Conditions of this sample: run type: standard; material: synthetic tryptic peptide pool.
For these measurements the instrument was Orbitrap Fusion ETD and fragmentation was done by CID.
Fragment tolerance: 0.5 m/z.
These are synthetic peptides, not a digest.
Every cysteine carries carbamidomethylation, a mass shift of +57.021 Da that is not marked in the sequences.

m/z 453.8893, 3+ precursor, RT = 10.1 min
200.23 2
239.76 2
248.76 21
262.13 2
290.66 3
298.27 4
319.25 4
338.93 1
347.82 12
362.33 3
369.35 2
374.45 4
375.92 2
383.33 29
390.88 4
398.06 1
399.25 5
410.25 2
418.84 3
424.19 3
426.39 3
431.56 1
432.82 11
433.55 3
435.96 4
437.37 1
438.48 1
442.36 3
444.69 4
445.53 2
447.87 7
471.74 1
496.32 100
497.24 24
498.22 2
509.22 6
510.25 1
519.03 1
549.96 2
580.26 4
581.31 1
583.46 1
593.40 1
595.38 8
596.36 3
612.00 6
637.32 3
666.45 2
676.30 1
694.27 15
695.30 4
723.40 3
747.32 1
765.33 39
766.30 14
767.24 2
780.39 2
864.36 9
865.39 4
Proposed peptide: HGEGQAGGAVPHSR, probability 99%
Modifications: none
Molecular formula: C55H86N22O19
Explained intensity: 86%
Bonds covered: 9 of 13
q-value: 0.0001
Precursor neutral mass: 1358.646 Da
Explained peaks:
* 262.13 = y(2)
* 399.25 = y(3)
* 200.23 = y(3)^2+
* 496.32 = y(4)
* 248.76 = y(4)^2+
* 595.38 = y(5)
* 298.27 = y(5)^2+
* 723.40 = y(7)
* 362.33 = y(7)^2+
* 780.39 = y(8)
* 390.88 = y(8)^2+
* 426.39 = y(9)^2+
* 612.00 = y(13)^2+
* 509.22 = b(5)
* 580.26 = b(6)
* 290.66 = b(6)^2+
* 637.32 = b(7)
* 319.25 = b(7)^2+
* 694.27 = b(8)
* 347.82 = b(8)^2+
* 765.33 = b(9)
* 383.33 = b(9)^2+
* 864.36 = b(10)
* 432.82 = b(10)^2+
* 549.96 = b(12)^2+
* 497.24 = y(4) M+1
* 510.25 = b(5) M+1
* 581.31 = b(6) M+1
* 596.36 = y(5) M+1
* 695.30 = b(8) M+1
* 766.30 = b(9) M+1
* 865.39 = b(10) M+1